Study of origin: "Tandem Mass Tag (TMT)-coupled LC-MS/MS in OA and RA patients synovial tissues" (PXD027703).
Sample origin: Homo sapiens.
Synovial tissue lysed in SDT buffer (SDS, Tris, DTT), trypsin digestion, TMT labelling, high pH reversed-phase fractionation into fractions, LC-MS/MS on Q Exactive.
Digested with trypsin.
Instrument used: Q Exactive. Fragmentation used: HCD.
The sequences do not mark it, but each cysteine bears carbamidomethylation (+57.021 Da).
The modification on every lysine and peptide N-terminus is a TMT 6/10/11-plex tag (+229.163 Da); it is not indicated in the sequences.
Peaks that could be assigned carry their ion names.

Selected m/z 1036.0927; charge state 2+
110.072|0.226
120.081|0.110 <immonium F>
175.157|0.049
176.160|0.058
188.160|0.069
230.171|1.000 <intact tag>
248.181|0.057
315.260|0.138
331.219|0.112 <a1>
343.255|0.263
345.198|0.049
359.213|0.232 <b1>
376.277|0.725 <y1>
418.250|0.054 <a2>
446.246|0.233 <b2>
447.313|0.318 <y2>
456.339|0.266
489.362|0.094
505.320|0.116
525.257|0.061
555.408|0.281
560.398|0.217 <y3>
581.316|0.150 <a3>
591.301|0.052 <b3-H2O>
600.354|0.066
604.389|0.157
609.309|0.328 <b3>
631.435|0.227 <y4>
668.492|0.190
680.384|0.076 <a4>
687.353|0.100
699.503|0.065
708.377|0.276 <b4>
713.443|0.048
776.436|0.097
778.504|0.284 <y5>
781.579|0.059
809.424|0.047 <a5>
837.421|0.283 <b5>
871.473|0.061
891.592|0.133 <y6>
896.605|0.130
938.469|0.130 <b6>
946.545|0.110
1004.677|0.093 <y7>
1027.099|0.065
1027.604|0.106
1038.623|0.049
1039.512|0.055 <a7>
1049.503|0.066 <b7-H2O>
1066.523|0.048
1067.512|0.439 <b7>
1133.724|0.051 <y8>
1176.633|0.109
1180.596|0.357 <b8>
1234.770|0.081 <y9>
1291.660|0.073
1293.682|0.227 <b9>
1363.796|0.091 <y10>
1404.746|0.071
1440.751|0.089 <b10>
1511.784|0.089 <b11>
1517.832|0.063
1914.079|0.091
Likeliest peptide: ESYVETELIFALAK, confident
Modified residues: only the fixed ones | Chemical formula: C91[13C]8H157N17[15N]2O28 | Precursor mass error: +2.6 ppm | Share of listed intensity explained: 66% | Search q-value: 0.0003 | From protein: Clathrin heavy chain 1 (CLTC, Q00610) | Location: 1166-1179 | Order not fixed by the main ion series: none